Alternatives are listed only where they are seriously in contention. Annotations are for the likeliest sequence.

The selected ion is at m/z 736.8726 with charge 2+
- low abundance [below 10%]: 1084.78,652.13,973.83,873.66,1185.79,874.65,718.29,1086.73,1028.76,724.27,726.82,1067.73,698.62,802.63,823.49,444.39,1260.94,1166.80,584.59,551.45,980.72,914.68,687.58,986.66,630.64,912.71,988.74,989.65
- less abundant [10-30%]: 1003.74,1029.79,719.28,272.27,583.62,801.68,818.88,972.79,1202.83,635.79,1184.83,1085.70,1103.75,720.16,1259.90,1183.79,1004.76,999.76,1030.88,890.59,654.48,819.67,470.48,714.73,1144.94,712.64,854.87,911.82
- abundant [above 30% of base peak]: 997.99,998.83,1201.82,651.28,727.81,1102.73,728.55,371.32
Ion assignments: y2 +PR = 272.27; y3 +V = 371.32; y4 +V = 470.48; y5 +L = 583.62; y6 +E = 712.64; y8 +PY = 972.79; y9 +G = 1029.79; y10 +D = 1144.94; y11 +D = 1259.90; y11++ = 630.64; y12++ +N = 687.58; b4 = 444.39; b8 = 890.59; b9 +L = 1003.74; b10 +V = 1102.73; b11 +V = 1201.82; b9-NH3 = 986.66; b10-H2O = 1084.78; b10-NH3 = 1085.70; b11-H2O = 1183.79; b11-NH3 = 1184.83; precursor-H2O++ = 727.81; y5 iso1 = 584.59; y8 iso1 = 973.83; b9 iso1 = 1004.76; y9 iso1 = 1030.88; b10-NH3 iso1 = 1086.73; b10 iso1 = 1103.75; b11-NH3 iso1 = 1185.79; b11 iso1 = 1202.83; y11 iso1 = 1260.94
Putative peptide: VNDDGPYELVVPR
Assignment confidence: high
Modifications: none | Elemental formula: C65H101N17O22 | Monoisotopic mass: 1471.7307 Da | Error: -0.0 ppm | Share of listed intensity explained: 50% | Bonds covered: 10 of 12 | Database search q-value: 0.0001 | Precursor neutral mass: 1471.731 Da

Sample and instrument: The specimen is from Selaginella moellendorffii. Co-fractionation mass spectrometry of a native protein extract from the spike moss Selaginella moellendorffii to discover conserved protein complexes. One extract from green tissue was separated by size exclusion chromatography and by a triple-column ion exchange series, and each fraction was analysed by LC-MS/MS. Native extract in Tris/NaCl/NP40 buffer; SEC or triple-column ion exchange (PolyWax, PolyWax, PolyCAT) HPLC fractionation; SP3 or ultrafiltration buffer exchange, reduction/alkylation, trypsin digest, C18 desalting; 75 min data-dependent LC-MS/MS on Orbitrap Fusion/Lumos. Conditions of this sample: run type: fraction series; material: green tissue; extract: native protein extract, size exclusion chromatography; fraction: SEC fraction 20. Protein digestion was performed with trypsin. For these measurements the instrument was Orbitrap Fusion Lumos. Expect fragment mass errors of up to 0.5 m/z.